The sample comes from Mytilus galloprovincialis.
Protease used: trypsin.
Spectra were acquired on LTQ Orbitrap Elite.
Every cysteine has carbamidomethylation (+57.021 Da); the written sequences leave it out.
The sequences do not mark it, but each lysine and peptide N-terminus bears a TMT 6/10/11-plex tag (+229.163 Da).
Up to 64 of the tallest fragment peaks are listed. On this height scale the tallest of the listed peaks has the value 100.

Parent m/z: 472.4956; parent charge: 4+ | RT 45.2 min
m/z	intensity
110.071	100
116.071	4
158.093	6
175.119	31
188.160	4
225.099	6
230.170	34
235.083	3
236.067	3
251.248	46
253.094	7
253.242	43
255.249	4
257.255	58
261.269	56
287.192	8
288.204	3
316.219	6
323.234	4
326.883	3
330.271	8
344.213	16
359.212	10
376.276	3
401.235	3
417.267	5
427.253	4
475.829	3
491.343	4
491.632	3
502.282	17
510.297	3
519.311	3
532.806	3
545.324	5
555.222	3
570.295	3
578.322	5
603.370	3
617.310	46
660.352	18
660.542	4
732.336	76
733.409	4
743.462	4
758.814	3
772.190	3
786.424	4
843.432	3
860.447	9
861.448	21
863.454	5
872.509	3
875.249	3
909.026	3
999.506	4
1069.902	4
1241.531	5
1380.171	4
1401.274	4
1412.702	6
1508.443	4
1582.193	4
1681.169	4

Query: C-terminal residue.
The residue is arginine (R).

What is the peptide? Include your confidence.
1. GGTGDDHEEDKLR (confident)

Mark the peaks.
110.07: H immonium, 158.09: y(1)-NH3, 175.12: y(1), 225.10: internal DH-CO, 230.17: whole tag, 253.09: internal DH, 287.19: b(1), 288.20: y(2), 316.22: a(2), 323.23: y(3)^2, 344.21: b(2), 417.27: a(3), 427.25: b(3)-H2O, 502.28: b(4), 578.32: y(7)^2, 617.31: b(5), 732.34: b(6), 743.46: y(4)-NH3, 872.51: y(5)-NH3

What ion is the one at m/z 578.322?
m/z 578.322 represents y(7)^2, namely the last 7 residues (HEEDKLR), charge 2+.

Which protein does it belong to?
Guanine nucleotide-binding protein G(s) subunit alpha (MGAL_10B058888, A0A8B6HDX4), residues 8 to 20 (shared; other genes: 1).

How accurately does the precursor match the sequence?
Referenced to the computed m/z of 472.4957, the error is -0.1 ppm.

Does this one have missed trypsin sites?
1, located after K11.